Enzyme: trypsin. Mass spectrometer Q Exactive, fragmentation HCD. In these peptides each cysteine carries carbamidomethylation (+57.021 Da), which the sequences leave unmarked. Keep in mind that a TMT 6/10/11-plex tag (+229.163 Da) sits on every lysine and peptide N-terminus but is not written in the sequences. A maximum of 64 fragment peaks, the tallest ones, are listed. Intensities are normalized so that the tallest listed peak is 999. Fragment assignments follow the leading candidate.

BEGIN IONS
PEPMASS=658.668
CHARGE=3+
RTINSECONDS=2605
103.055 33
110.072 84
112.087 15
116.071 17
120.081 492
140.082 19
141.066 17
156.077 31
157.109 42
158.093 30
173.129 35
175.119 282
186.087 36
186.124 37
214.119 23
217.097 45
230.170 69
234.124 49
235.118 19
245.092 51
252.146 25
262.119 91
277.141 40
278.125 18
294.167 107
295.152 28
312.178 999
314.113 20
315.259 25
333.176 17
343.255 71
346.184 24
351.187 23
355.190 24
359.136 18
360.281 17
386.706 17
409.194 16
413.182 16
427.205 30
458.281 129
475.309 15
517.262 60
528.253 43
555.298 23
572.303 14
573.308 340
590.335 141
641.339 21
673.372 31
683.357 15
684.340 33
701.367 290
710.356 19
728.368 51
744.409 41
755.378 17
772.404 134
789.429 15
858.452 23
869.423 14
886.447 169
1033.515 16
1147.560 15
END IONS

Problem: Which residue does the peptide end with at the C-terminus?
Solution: Arginine [R].

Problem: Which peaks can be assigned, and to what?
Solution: y1 +R (175.119), y2 +H (312.178), y3 +N[Deamidated] (427.205), y4 +T (528.253), y5 +L (641.339), y6 +S (728.368), b1 +L (343.255), b2 +D (458.281), b3 +D (573.308), b4 +Q (701.367), b5 +A (772.404), b6 +N (886.447), b7 +F (1033.515), b8 +N (1147.560), y1-H2O (157.109), y1-NH3 (158.093), y2-H2O (294.167), y2-NH3 (295.152), y3-H2O (409.194), y6-H2O (710.356), b3-H2O (555.298), b4-H2O (683.357), b4-NH3 (684.340), b5-NH3 (755.378), b6-NH3 (869.423), a1 (315.259), a4 (673.372), a5 (744.409), a6 (858.452), int AN (186.087), int NV-CO (186.124), int NV (214.119), int NF-CO (234.124), int NF (262.119), immonium H (110.072), immonium R-NH3 (112.087), immonium F (120.081), intact tag (230.170)

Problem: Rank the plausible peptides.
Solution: LDDQANFNVSLTN[Deamidated]HR, confident, 99%

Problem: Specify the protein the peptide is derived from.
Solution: Titin (Ttn, A2ASS6), residues 14492 to 14506.

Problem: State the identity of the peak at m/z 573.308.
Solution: It is b3 at m/z 573.308: the first 3 residues (LDD), charge 1+.

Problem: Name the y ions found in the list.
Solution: y1, y2, y3, y4, y5 and y6.